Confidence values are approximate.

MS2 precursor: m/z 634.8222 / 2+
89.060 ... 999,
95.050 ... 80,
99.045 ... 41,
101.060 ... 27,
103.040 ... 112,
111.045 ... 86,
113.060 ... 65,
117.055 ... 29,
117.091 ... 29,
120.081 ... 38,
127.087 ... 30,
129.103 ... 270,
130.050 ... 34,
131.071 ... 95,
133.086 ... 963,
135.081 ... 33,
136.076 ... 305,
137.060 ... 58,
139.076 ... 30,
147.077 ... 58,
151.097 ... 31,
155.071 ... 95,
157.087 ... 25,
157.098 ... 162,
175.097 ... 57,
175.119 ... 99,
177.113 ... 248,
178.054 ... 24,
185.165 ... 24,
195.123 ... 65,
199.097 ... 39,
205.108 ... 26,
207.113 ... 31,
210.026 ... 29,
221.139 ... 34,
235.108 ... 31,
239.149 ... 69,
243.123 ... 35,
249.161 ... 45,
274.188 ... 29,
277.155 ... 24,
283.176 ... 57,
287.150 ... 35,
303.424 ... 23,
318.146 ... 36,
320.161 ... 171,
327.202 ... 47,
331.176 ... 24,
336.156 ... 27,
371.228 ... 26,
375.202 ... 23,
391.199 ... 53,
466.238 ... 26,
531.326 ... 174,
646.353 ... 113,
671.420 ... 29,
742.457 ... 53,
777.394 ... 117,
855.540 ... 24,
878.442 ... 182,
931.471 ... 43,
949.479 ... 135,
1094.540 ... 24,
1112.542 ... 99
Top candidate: (+43.01)-IYATMDGTVVR (85%)
Mods: carbamylation on the N-terminus
Calculated monoisotopic mass: 1267.6231 Da
Precursor error: +5.3 ppm
Share of listed intensity explained: 33%
Backbone bonds with an ion: 8 of 10
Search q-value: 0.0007
Protein: Putative Efflux transporter, membrane fusion protein (NITINOP_0488, A0A0S4KQK5)
Protein's organism: Candidatus Nitrospira
Observed mass: 1267.630 Da
Order not shown by the fragments: G7-V9
Peak labels:
89.060 ... 999 (unassigned),
95.050 ... 80 (unassigned),
99.045 ... 41 (unassigned),
101.060 ... 27 (unassigned),
103.040 ... 112 (unassigned),
111.045 ... 86 (unassigned),
113.060 ... 65 (unassigned),
117.055 ... 29 (unassigned),
117.091 ... 29 (unassigned),
120.081 ... 38 (unassigned),
127.087 ... 30 (unassigned),
129.103 ... 270 (a1),
130.050 ... 34 (unassigned),
131.071 ... 95 (unassigned),
133.086 ... 963 (unassigned),
135.081 ... 33 (unassigned),
136.076 ... 305 (Imm-Y),
137.060 ... 58 (unassigned),
139.076 ... 30 (unassigned),
147.077 ... 58 (unassigned),
151.097 ... 31 (unassigned),
155.071 ... 95 (unassigned),
157.087 ... 25 (unassigned),
157.098 ... 162 (b1),
175.097 ... 57 (unassigned),
175.119 ... 99 (y1),
177.113 ... 248 (unassigned),
178.054 ... 24 (unassigned),
185.165 ... 24 (unassigned),
195.123 ... 65 (unassigned),
199.097 ... 39 (unassigned),
205.108 ... 26 (unassigned),
207.113 ... 31 (unassigned),
210.026 ... 29 (unassigned),
221.139 ... 34 (unassigned),
235.108 ... 31 (unassigned),
239.149 ... 69 (unassigned),
243.123 ... 35 (unassigned),
249.161 ... 45 (unassigned),
274.188 ... 29 (y2),
277.155 ... 24 (unassigned),
283.176 ... 57 (unassigned),
287.150 ... 35 (unassigned),
303.424 ... 23 (unassigned),
318.146 ... 36 (int. YAT-18),
320.161 ... 171 (b2),
327.202 ... 47 (unassigned),
331.176 ... 24 (unassigned),
336.156 ... 27 (int. YAT),
371.228 ... 26 (unassigned),
375.202 ... 23 (unassigned),
391.199 ... 53 (b3),
466.238 ... 26 (y9-18^2+),
531.326 ... 174 (y5),
646.353 ... 113 (y6),
671.420 ... 29 (unassigned),
742.457 ... 53 (unassigned),
777.394 ... 117 (y7),
855.540 ... 24 (unassigned),
878.442 ... 182 (y8),
931.471 ... 43 (y9-18),
949.479 ... 135 (y9),
1094.540 ... 24 (unassigned),
1112.542 ... 99 (y10)

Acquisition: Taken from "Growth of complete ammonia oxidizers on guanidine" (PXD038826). Origin (species): Candidatus Nitrospira inopinata. Proteins were cut into peptides with trypsin. The peptide ions were fragmented by HCD; the mass spectrometer was Q Exactive HF.